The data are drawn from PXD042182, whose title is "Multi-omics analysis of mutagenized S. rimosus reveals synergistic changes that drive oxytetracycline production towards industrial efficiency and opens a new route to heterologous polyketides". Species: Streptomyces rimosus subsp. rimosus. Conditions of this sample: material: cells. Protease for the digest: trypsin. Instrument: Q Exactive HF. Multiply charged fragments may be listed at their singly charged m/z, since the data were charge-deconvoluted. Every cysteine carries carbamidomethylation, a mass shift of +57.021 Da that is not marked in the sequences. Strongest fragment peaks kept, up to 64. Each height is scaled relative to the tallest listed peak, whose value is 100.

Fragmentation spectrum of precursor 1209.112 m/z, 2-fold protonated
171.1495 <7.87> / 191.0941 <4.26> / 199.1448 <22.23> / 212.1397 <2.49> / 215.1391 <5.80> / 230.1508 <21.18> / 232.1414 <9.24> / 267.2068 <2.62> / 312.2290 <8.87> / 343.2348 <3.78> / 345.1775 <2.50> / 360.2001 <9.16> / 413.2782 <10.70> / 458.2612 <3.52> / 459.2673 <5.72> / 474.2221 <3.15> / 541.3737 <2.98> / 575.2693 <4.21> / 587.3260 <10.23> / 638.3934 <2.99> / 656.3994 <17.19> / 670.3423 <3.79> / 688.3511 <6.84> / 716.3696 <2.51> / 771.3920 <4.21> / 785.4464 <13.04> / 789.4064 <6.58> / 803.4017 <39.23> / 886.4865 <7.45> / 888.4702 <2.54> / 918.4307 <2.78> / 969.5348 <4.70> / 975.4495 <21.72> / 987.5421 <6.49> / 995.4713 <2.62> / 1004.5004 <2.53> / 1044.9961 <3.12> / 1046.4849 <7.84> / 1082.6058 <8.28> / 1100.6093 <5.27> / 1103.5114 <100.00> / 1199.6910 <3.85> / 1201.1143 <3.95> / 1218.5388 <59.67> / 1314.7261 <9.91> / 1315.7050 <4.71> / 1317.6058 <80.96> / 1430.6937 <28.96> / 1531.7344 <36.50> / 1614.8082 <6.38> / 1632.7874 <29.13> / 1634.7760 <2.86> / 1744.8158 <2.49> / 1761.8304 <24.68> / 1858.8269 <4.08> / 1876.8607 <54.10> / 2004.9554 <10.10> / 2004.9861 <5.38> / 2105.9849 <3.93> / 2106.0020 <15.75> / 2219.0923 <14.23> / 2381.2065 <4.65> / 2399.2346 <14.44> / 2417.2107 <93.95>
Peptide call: VVITKDETTIVDGAGDSEQVQGR - very strong
Modifications: none | Monoisotopic mass: 2416.2082 Da | Explained intensity: 90% | Protein match: Chaperonin GroEL (groL1, A0ABY3Z162) | Protein positions: 321-343 | Taxon: Streptomyces rimosus | Residues the ladder does not order: G22-R23
Annotation: a2 = 171.15; b2 = 199.14; int. TK-H2O = 212.14; int. IT = 215.14; int. TK = 230.15; y2 = 232.14; b3 = 312.23; int. ITK = 343.23; int. TKD = 345.18; y3 = 360.20; b4 = 413.28; int. ITKD = 458.26; y4 = 459.27; int. TKDE = 474.22; b5 = 541.37; y5 = 587.33; b6-H2O = 638.39; b6 = 656.40; y6 = 716.37; b7 = 785.45; y7 = 803.40; b8 = 886.49; y8 = 918.43; b9-H2O = 969.53; y9 = 975.45; b9 = 987.54; y20-NH3^2 = 1045.00; y10 = 1046.48; b10-H2O = 1082.61; y11 = 1103.51; b11 = 1199.69; y12 = 1218.54; b12 = 1314.73; y13 = 1317.61; y14 = 1430.69; y15 = 1531.73; y16 = 1632.79; y17-NH3 = 1744.82; y17 = 1761.83; y18 = 1876.86; y19 = 2004.96; y20 = 2106.00; y21 = 2219.09; precursor = 2417.21